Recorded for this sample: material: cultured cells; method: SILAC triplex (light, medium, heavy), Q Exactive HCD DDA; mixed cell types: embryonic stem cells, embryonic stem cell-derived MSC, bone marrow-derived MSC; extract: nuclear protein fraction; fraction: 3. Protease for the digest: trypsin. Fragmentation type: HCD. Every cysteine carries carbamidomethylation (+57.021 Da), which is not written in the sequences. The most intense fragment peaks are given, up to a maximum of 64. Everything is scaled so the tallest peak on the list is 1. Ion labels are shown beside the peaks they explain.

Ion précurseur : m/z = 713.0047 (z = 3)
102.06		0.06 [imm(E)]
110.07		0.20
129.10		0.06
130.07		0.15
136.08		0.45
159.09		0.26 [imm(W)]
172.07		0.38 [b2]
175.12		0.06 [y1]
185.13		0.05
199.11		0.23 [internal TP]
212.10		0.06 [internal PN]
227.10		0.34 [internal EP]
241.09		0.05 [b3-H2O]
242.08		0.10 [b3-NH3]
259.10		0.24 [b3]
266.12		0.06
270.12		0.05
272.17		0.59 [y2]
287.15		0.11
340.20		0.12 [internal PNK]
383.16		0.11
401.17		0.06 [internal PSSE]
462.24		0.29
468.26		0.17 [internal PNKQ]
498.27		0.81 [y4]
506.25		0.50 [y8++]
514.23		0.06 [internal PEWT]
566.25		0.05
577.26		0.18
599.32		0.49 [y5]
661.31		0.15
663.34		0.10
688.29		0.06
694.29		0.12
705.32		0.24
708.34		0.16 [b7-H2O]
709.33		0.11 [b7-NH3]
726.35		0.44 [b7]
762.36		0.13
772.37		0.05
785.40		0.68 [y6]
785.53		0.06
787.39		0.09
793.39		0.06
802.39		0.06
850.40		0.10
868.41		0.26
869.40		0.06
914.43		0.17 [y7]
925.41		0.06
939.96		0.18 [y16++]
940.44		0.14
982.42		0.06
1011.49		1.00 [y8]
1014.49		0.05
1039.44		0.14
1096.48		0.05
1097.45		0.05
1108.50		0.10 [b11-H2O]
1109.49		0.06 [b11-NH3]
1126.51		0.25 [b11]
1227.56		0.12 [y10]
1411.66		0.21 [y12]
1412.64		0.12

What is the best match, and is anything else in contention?
- NGSPNKQPSSEPEWTPEPR - confident, 99%

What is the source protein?
Protein PRRC2B (PRRC2B, Q5JSZ5), residues 905 to 923.